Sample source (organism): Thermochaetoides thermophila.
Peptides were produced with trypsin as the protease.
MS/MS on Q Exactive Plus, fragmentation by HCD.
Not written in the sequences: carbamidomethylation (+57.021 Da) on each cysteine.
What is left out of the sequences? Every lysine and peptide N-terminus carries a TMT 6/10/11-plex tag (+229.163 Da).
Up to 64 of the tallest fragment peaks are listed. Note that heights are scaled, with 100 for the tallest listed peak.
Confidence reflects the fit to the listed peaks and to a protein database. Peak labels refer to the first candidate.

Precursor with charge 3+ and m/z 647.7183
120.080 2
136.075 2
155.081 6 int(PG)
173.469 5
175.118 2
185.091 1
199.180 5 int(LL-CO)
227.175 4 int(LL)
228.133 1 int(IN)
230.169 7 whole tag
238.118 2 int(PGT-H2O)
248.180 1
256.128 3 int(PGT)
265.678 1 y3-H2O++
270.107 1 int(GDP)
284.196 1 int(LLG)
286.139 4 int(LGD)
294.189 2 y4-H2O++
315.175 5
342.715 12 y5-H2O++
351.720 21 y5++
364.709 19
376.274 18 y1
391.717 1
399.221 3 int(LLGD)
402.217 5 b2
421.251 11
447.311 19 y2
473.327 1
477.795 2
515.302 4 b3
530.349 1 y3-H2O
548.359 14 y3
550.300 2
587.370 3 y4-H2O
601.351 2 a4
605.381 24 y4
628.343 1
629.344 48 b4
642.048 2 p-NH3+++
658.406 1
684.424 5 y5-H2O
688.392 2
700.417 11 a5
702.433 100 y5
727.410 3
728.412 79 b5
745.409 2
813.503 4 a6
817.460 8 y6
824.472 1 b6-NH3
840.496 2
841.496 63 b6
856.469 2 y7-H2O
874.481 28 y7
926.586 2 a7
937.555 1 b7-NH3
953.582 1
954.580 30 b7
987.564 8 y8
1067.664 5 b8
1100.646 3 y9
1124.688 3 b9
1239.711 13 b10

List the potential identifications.
GDINVLLLGDPGTAK
Confidence: secure

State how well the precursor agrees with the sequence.
The calculated m/z comes out at 647.7189, for an error of -0.9 ppm.

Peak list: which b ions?
b2, b3, b4, b5, b6, b7, b8, b9 and b10.

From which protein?
DNA replication licensing factor MCM2 (CTHT_0063200, G0SEB9, Chaetomium thermophilum), residues 532 to 546 (not unique: other genes encoding it, 1).

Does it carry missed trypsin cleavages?
There are none.